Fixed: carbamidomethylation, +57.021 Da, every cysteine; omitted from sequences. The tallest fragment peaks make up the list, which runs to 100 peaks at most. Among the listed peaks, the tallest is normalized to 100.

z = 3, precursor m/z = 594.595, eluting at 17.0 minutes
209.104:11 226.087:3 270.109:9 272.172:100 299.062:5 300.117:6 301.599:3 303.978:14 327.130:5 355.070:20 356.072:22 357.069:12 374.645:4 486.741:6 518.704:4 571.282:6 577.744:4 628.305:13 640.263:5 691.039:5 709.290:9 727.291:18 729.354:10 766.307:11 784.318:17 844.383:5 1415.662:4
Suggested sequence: HAEASSGSGPGDTGPSDPR
Estimated confidence: near certain
Could also be: none close
PTMs: none
Backbone bonds with an ion: 9 of 18
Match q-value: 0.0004
Residues the ladder does not order: H1-A2, E3-G7, P10-G11, P15-D17, P18-R19
Matched peaks:
272.172 y2
727.291 b8
784.318 b9
628.305 y6
209.104 b2
766.307 b9-H2O
729.354 y7
270.109 internal-PGD
709.290 b8-H2O
571.282 y5
300.117 internal-PSD
844.383 y8
327.130 internal-GPGD
640.263 b7
577.744 b13^2

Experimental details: Species: Bos taurus. Sample details: material: testes parenchyma. enzyme=trypsin. Acquisition: HCD on Q Exactive.